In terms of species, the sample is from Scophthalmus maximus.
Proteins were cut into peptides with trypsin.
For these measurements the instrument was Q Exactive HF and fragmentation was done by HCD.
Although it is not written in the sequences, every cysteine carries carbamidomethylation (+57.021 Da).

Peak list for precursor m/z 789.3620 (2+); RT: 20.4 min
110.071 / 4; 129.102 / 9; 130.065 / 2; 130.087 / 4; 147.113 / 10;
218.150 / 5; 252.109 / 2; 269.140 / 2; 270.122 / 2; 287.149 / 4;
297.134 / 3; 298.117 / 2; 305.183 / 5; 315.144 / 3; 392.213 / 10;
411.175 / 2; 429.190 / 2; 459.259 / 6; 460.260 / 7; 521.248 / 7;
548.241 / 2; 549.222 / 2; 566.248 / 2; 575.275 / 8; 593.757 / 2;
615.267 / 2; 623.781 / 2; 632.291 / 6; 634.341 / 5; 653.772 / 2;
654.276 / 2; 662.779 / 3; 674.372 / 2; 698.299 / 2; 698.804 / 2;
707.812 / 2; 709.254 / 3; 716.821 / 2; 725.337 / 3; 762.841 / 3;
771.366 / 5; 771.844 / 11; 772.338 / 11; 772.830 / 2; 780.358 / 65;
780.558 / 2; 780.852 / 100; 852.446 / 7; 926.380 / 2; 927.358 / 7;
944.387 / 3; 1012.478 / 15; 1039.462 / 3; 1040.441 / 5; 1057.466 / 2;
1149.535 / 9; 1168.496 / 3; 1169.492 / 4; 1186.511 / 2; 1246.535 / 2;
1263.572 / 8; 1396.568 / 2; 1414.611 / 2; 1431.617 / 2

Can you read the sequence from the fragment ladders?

Precursor neutral mass is 1576.709 Da (m/z 789.3620, charge state 2+).

Start at 19.018 (water plus a proton) and follow the y series from the C-terminus:
y1 147.113: +128.095 = K
y2 218.150: +71.037 = A
y3 305.183: +87.033 = S
y4 392.213: +87.030 = S
y5 521.248: +129.035 = E
y6 634.341: +113.093 = L/I
y8 852.446: +218.105 = a gap that could be A + F
y9 1012.478: +160.032 = C(+57.02)
y10 1149.535: +137.057 = H
y11 1263.572: +114.037 = N
Step from the last y ion to MH+: 314.14 = a gap that could be Q + W

b-ion series, N-terminus onward, starting at 1.007 (a proton):
b2 315.144: +314.137 = a gap that could be Q + W
b3 429.190: +114.046 = N
b4 566.248: +137.058 = H
b? 944.387: +378.139 = a gap that this step does not resolve
b? 1057.466: +113.079 = L/I
b? 1186.511: +129.045 = E
b? 1431.617: +245.106 = a gap that this step does not resolve
What remains between the final b ion and the whole peptide (MH+, less water)? 128.09 = K

The steps fix <314.137>NHC<218.105>LESSAK, where a mass stands for residues that they leave open. Any L could be I.

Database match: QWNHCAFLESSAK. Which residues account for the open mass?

314.137 Da is QW, whose residues add up to 314.138.
218.105 Da is AF, whose residues add up to 218.106.
Total: 1576.709 Da calculated, 1576.709 Da from the precursor.

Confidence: near certain
Labelled peaks: 110.07: H immonium, 129.10: y_1-H2O, 130.09: y_1-NH3, 147.11: y_1, 218.15: y_2, 252.11: internal-NH, 287.15: a_2, 297.13: b_2-H2O, 298.12: b_2-NH3, 305.18: y_3, 315.14: b_2, 392.21: y_4, 411.18: b_3-H2O, 429.19: b_3, 521.25: y_5, 548.24: b_4-H2O, 549.22: b_4-NH3, 566.25: b_4, 575.28: y_10++, 593.76: b_9++, 623.78: y_11-NH3++, 632.29: y_11++, 634.34: y_6, 709.25: b_5-NH3, 716.82: y_12-NH3++, 725.34: y_12++, 780.36: prec-H2O++, 780.85: prec-NH3++, 852.45: y_8, 926.38: b_7-H2O, 927.36: b_7-NH3, 944.39: b_7, 1012.48: y_9, 1039.46: b_8-H2O, 1040.44: b_8-NH3, 1057.47: b_8, 1149.54: y_10, 1168.50: b_9-H2O, 1169.49: b_9-NH3, 1186.51: b_9, 1246.54: y_11-NH3, 1263.57: y_11, 1431.62: b_12